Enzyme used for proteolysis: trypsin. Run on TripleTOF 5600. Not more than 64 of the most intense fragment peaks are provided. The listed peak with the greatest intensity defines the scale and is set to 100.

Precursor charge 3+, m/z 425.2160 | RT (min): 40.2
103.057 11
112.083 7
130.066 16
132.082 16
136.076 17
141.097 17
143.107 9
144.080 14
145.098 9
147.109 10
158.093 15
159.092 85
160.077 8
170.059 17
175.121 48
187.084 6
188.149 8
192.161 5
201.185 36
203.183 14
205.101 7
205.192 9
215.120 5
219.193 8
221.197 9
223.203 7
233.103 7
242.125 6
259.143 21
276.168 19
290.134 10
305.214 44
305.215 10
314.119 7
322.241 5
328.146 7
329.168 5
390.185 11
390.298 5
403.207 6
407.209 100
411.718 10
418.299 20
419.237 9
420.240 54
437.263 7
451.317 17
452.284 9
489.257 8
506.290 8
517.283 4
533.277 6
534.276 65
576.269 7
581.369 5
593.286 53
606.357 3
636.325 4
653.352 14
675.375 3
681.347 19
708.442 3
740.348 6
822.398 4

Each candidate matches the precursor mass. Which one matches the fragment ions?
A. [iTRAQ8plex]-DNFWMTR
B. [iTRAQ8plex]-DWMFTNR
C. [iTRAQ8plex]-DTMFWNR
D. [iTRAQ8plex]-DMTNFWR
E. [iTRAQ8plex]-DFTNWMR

It's A: [iTRAQ8plex]-DNFWMTR.

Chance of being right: 0.99
Ions assigned: 407.209 (y3+), 159.092 (imm W), 534.276 (b2+), 420.240 (b1+), 593.286 (y4+), 175.121 (y1+), 305.214 (cleaved tag), 259.143 (y2-NH3+), 276.168 (y2+), 681.347 (b3+), 158.093 (y1-NH3+), 653.352 (a3+), 390.185 (y3-NH3+), 506.290 (a2+), 576.269 (y4-NH3+), 740.348 (y5+)